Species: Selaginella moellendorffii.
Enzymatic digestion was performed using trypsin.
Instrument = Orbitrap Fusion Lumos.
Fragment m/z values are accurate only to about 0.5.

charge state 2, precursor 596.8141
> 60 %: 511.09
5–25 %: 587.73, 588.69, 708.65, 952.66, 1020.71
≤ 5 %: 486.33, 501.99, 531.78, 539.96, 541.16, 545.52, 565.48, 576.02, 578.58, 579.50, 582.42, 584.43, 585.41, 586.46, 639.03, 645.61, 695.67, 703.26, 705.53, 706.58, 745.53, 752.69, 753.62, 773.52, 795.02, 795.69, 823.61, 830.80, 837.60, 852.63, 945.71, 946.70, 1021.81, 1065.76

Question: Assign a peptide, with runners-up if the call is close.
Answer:
1) TAPAFTQLDTK	90%

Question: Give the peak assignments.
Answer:
  852.63 y7
  1020.71 y9
  511.09 y9 2+
  1021.81 y9 iso1